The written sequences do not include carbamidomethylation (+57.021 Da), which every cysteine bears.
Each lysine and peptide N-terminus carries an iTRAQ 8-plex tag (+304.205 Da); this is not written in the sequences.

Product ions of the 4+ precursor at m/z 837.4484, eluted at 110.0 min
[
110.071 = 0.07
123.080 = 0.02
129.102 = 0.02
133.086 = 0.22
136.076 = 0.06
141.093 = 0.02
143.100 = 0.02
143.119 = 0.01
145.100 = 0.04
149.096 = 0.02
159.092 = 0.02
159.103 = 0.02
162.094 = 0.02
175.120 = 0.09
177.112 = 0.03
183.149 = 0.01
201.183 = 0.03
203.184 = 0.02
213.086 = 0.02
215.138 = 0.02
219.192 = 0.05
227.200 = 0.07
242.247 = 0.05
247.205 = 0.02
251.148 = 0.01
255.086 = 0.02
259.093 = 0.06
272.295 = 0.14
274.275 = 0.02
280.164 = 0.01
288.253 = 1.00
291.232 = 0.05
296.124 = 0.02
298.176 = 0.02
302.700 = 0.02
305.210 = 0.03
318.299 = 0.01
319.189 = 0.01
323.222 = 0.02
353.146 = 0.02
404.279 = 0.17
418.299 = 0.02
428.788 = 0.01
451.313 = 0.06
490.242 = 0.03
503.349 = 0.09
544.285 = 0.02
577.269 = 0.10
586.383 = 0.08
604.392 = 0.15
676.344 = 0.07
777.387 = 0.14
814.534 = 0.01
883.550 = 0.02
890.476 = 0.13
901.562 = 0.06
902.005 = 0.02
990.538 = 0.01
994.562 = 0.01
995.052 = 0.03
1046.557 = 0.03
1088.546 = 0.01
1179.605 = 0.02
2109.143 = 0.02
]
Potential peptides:
* VVTPLSPPTNLHLEANPDTGVLTVSWER [high]
Theoretical neutral mass: 3345.7876 Da | Precursor error: -6.9 ppm | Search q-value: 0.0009 | Protein: Fibronectin (FN1, P02751) | Species: Homo sapiens | Observed mass: 3345.764 Da | Order taken from the database: P4-L5, P7-E14, A15-N16, P17-T19, G20-V21, W26-E27
Ions assigned:
y1	175.120
y3	490.242
y4	577.269
y5	676.344
y6	777.387
y7	890.476
y9	1046.557
b1	404.279
b2	503.349
b3	604.392
b5	814.534
b6	901.562
b14++	902.005
b16++	994.562
b3-H2O	586.383
b6-H2O	883.550
internal-VTP-H2O	280.164
internal-VTP	298.176
immonium H	110.071
immonium W	159.092
whole tag	305.210

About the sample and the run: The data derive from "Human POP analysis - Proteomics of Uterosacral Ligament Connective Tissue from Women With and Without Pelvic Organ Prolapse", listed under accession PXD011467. In terms of species, the sample is from Homo sapiens. Sample details: material: uterosacral ligament connective tissue. The protease here was trypsin. Which instrument? Q Exactive.